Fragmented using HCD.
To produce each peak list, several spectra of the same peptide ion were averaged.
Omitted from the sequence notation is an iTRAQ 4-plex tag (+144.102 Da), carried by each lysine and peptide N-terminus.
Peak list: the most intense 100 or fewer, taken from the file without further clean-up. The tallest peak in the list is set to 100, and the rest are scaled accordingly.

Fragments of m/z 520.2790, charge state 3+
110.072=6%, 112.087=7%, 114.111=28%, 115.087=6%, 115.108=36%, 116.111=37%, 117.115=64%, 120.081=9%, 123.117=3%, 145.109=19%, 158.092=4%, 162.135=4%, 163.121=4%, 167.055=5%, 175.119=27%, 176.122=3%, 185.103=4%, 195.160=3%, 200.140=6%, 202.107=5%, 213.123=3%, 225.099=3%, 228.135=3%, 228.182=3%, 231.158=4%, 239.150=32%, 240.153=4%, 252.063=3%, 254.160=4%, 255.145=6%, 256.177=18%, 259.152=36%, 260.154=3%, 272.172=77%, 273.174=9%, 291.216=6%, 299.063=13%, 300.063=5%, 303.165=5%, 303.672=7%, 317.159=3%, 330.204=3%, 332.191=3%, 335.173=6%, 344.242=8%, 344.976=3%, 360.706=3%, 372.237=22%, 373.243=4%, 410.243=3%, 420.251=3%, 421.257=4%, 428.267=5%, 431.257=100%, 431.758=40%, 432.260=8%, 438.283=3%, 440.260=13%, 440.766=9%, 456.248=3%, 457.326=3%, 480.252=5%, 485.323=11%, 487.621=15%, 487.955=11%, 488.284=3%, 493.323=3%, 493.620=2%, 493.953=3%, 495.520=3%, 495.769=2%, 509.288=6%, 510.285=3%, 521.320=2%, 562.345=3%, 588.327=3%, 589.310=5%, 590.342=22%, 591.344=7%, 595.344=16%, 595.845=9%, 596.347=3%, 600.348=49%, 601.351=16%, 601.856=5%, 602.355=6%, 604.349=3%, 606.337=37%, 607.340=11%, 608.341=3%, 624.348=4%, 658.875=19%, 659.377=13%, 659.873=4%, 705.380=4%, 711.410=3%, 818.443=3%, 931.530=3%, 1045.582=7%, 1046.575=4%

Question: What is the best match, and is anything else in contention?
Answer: NILDVRPPAS[Phospho]PR (secure, 99%)

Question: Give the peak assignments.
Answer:
y1: 175.12
y2: 272.17
y8 2+: 480.25
b1: 259.15
b2: 372.24
b3: 485.32
b4: 600.35
b6 2+: 428.27
y1-NH3: 158.09
y2-H2O: 254.16
y2-NH3: 255.15
y5-H3PO4: 509.29
y6-H3PO4: 606.34
y6-H3PO4 2+: 303.67
y8-H3PO4 2+: 431.26
b10-H3PO4 2+: 595.34
a1: 231.16
a2: 344.24
a3: 457.33
precursor-H3PO4 3+: 487.62
int VR-CO: 228.18
int VR: 256.18
imm(R-NH3): 112.09
whole tag: 145.11
tag reporter: 114.11
tag reporter: 115.11
tag reporter: 116.11
tag reporter: 117.12
y1 iso1: 176.12
b1 iso1: 260.15
y2 iso1: 273.17
b2 iso1: 373.24
y8-H3PO4 2+ iso1: 431.76
y8-H3PO4 2+ iso2: 432.26
precursor-H3PO4 3+ iso1: 487.96
precursor-H3PO4 3+ iso2: 488.28
y5-H3PO4 iso1: 510.29
b10-H3PO4 2+ iso1: 595.85
b10-H3PO4 2+ iso2: 596.35
b4 iso1: 601.35
b4 iso2: 602.36
y6-H3PO4 iso1: 607.34
y6-H3PO4 iso2: 608.34

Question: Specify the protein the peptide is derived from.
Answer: Coronin-6 (Coro6, Q920M5), residues 409 to 420.

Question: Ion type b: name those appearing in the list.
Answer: b1, b2, b3, b4 and b6.

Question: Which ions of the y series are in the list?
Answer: y1, y2 and y8.

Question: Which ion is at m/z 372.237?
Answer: m/z 372.237 is assigned as b2, that is, the first 2 residues (NI), charge 1+.